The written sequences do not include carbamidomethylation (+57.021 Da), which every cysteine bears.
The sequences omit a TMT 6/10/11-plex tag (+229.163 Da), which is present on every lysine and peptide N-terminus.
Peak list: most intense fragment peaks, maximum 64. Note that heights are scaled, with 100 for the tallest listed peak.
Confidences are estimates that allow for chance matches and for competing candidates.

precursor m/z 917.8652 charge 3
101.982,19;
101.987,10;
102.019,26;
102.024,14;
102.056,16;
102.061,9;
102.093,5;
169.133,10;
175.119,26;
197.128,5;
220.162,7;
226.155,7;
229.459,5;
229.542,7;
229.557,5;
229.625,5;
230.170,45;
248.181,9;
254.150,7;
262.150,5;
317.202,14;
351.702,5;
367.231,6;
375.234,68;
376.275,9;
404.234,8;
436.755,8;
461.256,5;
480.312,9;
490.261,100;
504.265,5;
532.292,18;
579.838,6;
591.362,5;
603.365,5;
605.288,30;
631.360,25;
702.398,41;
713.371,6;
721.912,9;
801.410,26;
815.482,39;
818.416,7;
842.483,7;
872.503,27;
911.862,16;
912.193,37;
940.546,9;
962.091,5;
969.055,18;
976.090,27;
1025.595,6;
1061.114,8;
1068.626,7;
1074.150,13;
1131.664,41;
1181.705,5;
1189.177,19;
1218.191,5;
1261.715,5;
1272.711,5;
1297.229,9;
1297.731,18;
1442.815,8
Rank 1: SSGAVAIGPVLQGLNKPVN(+0.98)DLSR
Probability: 99%
Formula: C115[13C]8H209N31[15N]2O37
Precursor error: +1.5 ppm
Intensity explained: 76%
Bonds covered: 19 of 22
Neutral mass: 2750.574 Da
Order taken from the database: P9-V10, G13-L14, P17-V18
Assignments: 490.261 [y4], 375.234 [y3], 230.170 [whole tag], 1131.664 [b19++], 702.398 [b6], 815.482 [b7], 912.193 [precursor-NH3+++], 605.288 [y5], 976.090 [b16++], 872.503 [b8], 175.119 [y1], 801.410 [y7], 631.360 [b5], 1189.177 [b20++], 532.292 [b4], 969.055 [y16++], 911.862 [precursor-H2O+++], 317.202 [b1], 1074.150 [b18++], 169.133 [internal PV-CO], 721.912 [y11++], 940.546 [y15++], 404.234 [b2], 1442.815 [y11], 1061.114 [y18++], 1068.626 [b10], 842.483 [y13++], 254.150 [internal GPV], 1025.595 [y17++], 367.231 [internal IGPV], 579.838 [y8++], 197.128 [internal PV], 1181.705 [b11], 1218.191 [y22++], 1272.711 [y9], 262.150 [y2], 603.365 [a5], 461.256 [b3]

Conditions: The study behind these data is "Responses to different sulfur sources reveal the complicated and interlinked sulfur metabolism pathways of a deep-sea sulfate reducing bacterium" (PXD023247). Source species: Oceanidesulfovibrio marinus. Conditions of this sample: run type: fraction series; strain: CS1; material: cells. enzyme=trypsin. Fragmentation: HCD; instrument: Q Exactive Plus.